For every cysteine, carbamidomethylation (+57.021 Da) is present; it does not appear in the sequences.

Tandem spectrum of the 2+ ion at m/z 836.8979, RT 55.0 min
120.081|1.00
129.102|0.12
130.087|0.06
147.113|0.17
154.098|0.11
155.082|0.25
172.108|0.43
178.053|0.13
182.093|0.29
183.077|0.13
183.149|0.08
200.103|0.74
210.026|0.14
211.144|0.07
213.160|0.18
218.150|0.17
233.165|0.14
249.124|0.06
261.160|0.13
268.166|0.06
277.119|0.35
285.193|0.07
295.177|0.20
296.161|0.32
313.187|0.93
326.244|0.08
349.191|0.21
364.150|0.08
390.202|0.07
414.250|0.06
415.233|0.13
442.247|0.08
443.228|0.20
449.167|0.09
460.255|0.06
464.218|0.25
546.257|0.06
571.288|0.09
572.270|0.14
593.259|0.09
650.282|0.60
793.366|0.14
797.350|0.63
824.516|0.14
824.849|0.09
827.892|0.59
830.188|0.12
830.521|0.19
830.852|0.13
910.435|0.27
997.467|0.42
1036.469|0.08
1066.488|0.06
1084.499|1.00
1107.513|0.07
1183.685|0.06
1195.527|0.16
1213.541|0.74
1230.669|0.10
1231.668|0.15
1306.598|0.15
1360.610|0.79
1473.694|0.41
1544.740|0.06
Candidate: QALFESSLFGEDMAK
Probability correct: 99%
Modified residues: none
Chemical formula: C74H113N17O25S
Backbone bonds with an ion: 14 of 14
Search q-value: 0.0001
Protein: Ferredoxin-dependent glutamate synthase 1 (gltB, P55037)
Protein's organism: Synechocystis sp.
Precursor neutral mass: 1671.781 Da
Peak labels: 147.113 [y1 +K], 218.150 [y2 +A], 349.191 [y3 +M], 464.218 [y4 +D], 593.259 [y5 +E], 650.282 [y6 +G], 797.350 [y7 +F], 910.435 [y8 +L], 997.467 [y9 +S], 1084.499 [y10 +S], 1213.541 [y11 +E], 1360.610 [y12 +F], 1473.694 [y13 +L], 1544.740 [y14 +A], 200.103 [b2 +QA], 313.187 [b3 +L], 460.255 [b4 +F], 129.102 [y1-H2O], 130.087 [y1-NH3], 1066.488 [y10-H2O], 1195.527 [y11-H2O], 182.093 [b2-H2O], 183.077 [b2-NH3], 295.177 [b3-H2O], 296.161 [b3-NH3], 442.247 [b4-H2O], 443.228 [b4-NH3], 571.288 [b5-H2O], 572.270 [b5-NH3], 1306.598 [b12-H2O], 172.108 [a2], 285.193 [a3], 827.892 [prec-H2O(2+)], 233.165 [int(LF-CO)], 249.124 [int(FE-CO)], 261.160 [int(LF)], 277.119 [int(FE)], 364.150 [int(FES)], 390.202 [int(LFE)], 449.167 [int(FGED)], 120.081 [immonium F]

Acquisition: Sample origin: Synechocystis sp. PCC 6803 substr. GT-I. The sample: strain: PCC 6803 substrain GT-I; material: cells; medium: BG-11; setting: turbidostat photobioreactor, artificial day-night light regime, 7% CO2. Digestion enzyme: trypsin. MS instrument: Q Exactive HF | fragmentation: HCD.